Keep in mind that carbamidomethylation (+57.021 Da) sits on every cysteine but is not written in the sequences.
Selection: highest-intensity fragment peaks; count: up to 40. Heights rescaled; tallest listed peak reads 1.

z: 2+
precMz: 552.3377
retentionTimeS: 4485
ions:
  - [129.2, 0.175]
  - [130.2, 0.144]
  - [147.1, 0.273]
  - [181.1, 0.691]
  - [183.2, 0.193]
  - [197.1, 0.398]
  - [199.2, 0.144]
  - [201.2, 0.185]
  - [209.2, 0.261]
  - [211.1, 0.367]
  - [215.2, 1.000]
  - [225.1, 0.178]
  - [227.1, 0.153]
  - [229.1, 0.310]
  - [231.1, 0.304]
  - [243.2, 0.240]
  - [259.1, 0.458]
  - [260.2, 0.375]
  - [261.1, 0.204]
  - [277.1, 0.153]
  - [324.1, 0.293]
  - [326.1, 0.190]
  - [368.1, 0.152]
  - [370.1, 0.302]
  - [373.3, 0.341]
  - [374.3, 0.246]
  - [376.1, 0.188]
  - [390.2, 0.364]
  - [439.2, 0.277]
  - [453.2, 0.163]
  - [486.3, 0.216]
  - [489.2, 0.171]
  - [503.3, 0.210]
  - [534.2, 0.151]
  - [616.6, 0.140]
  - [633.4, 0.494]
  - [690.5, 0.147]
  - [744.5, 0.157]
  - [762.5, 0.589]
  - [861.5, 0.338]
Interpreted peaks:
y1-H2O 129.2
y1 147.1
a2 215.2
b2-H2O 225.1
b2 or y2-NH3 243.2
b3-H2O 324.1
y3 373.3
b4-H2O 453.2
y4 486.3
y5 633.4
y6-H2O 744.5
y6 762.5
y7 861.5
Peptide call: ELVEFLLLK - high
Mods: none | Elemental formula: C54H90N10O14 | Calculated mass: 1102.6638 Da | Error: -2.7 ppm | Bond coverage: 6 of 8 | Protein: Melanoma-associated antigen C2 (MAGEC2, Q9UBF1) | Location: 147-155 | Organism: Homo sapiens | Observed mass: 1102.661 Da

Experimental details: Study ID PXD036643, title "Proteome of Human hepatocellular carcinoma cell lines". The sample under study is from Homo sapiens. Sample conditions: run type: fraction series; strain: HCCLM3; material: cultured cells; health: hepatocellular carcinoma; medium: DMEM with 10% fetal bovine serum; extract: whole-cell lysate tryptic peptides, high-pH reversed-phase fractionated; fraction: 6. Protease used: trypsin. Fragmentation by HCD; spectra measured on Q Exactive HF. Fragment tolerance: 0.5 m/z.